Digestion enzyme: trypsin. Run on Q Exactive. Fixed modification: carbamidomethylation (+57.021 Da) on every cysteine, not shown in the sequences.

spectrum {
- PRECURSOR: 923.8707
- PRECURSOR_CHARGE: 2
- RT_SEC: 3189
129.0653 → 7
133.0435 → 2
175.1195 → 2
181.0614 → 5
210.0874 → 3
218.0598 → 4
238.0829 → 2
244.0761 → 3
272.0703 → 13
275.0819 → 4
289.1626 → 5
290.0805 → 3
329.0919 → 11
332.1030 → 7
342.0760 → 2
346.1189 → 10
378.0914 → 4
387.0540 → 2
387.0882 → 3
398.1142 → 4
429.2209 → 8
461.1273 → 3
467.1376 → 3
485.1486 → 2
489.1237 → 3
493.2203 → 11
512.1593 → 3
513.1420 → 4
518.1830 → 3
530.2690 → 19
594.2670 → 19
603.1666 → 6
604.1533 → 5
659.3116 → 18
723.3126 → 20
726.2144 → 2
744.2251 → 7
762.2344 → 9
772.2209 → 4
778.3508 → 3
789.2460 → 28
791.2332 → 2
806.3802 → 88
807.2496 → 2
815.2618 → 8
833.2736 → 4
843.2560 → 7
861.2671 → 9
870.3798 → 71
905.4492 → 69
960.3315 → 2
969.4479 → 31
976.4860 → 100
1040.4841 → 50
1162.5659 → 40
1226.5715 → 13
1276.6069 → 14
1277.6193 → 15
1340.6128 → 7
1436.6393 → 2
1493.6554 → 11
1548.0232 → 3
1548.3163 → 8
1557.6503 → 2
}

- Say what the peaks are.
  {"133.04": "imm(C(cam))", "175.12": "y1", "272.07": "b2-18", "289.16": "y3", "290.08": "b2", "329.09": "b3-18", "332.10": "int GCN", "378.09": "int CGC", "429.22": "y5-64", "489.12": "b4-18", "493.22": "y5", "518.18": "int GCNW", "530.27": "y6-64", "594.27": "y6", "603.17": "b5-18", "604.15": "b5-17", "659.31": "y7-64", "723.31": "y7", "789.25": "b6-18", "806.38": "y8-64", "807.25": "b6", "861.27": "b7-17", "870.38": "y8", "905.45": "y9-64", "960.33": "b8-17", "969.45": "y9", "976.49": "y10-64", "1040.48": "y10", "1162.57": "y11-64", "1226.57": "y11", "1276.61": "y12-64", "1277.62": "y12-64 M+1", "1340.61": "y12", "1436.64": "y13-64", "1493.66": "y14-64", "1557.65": "y14"}

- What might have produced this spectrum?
  ECGCNWAVFETGM[+15.9949]GGR
Reliability: 99%
Other contenders: n/a

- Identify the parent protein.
  Dihydrofolate synthase/folylpolyglutamate synthase (FUT82_04600, A0AAE6ISB3, Treponema phagedenis), residues 141 to 156; number of other genes with the same peptide: 1.

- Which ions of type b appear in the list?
  b2 and b6.

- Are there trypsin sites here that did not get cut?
  No, none.

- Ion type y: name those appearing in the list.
  y1, y3, y5, y6, y7, y8, y9, y10, y11, y12 and y14.